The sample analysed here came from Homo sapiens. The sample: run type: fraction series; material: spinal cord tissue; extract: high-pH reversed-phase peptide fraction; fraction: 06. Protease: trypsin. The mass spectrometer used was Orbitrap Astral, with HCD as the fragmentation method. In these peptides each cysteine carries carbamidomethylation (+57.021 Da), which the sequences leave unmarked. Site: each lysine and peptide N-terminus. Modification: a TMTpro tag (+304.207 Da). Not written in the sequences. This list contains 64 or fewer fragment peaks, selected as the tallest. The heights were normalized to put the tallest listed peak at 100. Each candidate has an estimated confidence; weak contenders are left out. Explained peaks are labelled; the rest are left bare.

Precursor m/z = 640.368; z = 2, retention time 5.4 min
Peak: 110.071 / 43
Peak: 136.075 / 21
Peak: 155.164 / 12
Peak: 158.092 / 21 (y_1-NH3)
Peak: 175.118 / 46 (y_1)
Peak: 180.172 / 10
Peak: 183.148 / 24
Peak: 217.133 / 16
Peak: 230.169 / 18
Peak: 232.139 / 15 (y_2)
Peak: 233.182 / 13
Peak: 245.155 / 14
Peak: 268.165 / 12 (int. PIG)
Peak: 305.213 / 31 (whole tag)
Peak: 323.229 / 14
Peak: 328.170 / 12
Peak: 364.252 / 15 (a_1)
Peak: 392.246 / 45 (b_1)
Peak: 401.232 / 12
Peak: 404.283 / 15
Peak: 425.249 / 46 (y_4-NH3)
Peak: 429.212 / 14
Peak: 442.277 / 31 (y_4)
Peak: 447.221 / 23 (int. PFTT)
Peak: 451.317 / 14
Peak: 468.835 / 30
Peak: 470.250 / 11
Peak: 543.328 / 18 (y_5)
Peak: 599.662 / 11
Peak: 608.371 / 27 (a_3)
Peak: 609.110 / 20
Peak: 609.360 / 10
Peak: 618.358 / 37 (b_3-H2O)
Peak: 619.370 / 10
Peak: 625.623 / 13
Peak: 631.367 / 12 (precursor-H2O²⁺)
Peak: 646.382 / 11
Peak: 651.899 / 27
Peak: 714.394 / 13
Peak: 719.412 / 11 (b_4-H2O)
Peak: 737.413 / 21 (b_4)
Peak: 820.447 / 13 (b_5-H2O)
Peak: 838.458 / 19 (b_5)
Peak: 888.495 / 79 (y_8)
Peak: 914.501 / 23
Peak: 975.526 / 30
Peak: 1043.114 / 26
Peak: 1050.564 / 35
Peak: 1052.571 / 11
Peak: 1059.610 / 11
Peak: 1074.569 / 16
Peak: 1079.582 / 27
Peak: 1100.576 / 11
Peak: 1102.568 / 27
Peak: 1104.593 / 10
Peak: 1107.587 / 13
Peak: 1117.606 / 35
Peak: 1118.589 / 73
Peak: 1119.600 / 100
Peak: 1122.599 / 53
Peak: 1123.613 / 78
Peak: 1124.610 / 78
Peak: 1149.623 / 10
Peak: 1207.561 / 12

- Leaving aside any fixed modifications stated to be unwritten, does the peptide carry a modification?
  None.

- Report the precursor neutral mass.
  1278.721 Da, from (m/z − 1.00728) × 2.

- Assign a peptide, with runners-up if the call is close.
  SPFTTPIGR
Conf.: very high